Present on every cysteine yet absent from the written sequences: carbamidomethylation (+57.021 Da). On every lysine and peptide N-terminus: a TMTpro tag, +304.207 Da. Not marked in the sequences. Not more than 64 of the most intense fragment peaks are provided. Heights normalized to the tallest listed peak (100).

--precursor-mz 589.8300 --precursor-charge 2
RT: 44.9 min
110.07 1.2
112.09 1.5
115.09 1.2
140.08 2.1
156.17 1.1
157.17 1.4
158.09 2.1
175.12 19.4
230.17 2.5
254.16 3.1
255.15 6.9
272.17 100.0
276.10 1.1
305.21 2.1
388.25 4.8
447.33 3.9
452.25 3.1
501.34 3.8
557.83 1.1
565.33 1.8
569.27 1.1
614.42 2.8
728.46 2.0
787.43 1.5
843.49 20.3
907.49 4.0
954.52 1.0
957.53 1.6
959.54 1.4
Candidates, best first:
#1 M[+15.9949]IINDPR, strong, 95%
Mods: oxidation on M1; Share of listed intensity explained: 87%; Cleavages seen: 4 of 6; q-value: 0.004; From protein: Pre-mRNA-processing factor 40 homolog A (PRPF40A, O75400); Position in protein: 421-427; Organism: Homo sapiens; Neutral mass: 1177.645 Da; Order not shown by the fragments: I3-D5
Ion assignments: 112.09 = immonium R-NH3; 158.09 = y1-NH3; 175.12 = y1; 254.16 = y2-H2O; 255.15 = y2-NH3; 272.17 = y2; 305.21 = tag ion; 452.25 = b1; 501.34 = b2-CH4SO; 557.83 = parent-CH4SO++; 565.33 = b2; 614.42 = b3-CH4SO; 728.46 = b4-CH4SO; 843.49 = b5-CH4SO; 907.49 = b5

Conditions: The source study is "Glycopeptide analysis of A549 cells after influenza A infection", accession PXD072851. Sample conditions: organism: Homo sapiens; influenza A virus; strain: A549; material: cells; fraction: F14. Protease used: trypsin. Tandem mass spectra were obtained by HCD.